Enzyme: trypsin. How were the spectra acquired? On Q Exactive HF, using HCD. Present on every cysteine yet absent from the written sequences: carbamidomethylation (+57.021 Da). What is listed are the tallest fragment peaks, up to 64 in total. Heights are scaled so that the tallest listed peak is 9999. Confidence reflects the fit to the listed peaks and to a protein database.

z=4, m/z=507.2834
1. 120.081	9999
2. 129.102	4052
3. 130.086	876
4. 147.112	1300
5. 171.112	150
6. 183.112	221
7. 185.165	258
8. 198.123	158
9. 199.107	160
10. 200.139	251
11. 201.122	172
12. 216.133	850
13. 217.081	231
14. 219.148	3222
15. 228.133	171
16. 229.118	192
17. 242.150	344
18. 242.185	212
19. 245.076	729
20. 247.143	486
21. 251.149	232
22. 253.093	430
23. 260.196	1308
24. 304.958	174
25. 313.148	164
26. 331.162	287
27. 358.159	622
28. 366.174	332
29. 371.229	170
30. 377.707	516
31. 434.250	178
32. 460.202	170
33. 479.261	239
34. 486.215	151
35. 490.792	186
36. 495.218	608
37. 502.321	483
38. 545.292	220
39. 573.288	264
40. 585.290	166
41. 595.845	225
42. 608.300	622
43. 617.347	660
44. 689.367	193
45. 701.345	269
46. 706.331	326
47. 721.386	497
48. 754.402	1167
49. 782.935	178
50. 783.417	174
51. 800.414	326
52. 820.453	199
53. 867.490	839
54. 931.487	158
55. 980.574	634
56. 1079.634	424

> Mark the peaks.
120.08,imm(F)
129.10,y1-H2O+
130.09,y1-NH3+
147.11,y1+
198.12,internal SK-H2O
200.14,internal QV-CO
201.12,internal DL-CO
216.13,internal SK
217.08,internal DE-CO
219.15,a2+
228.13,internal QV
229.12,internal DL
242.15,internal LQ
242.19,y2-H2O+
245.08,internal DE
247.14,b2+
251.15,internal LH
253.09,internal HD
260.20,y2+
313.15,internal SKD-H2O
331.16,internal SKD
358.16,internal DEL
366.17,internal LHD
371.23,y3-H2O+
377.71,y6++
434.25,y7++
460.20,internal SKDE
479.26,internal LLHD
486.22,internal DELQ
490.79,y8++
495.22,internal HDLE
502.32,y4+
595.85,y10-NH3++
617.35,y5+
706.33,b6+
754.40,y6+
782.94,y13++
867.49,y7+
980.57,y8+
1079.63,y9+

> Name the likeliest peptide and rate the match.
1. FVSKDELQVLLHDLELK: 99%

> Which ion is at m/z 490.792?
Peak at m/z 490.792, assigned y8++: the last 8 residues (LLHDLELK), charge 2+.

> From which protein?
SUN domain-containing protein 1 (Sun1, Q9D666), residues 670 to 686.

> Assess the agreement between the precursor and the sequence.
The calculated m/z is 507.2859, so the error is -5.0 ppm.

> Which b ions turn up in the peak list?
b2 and b6.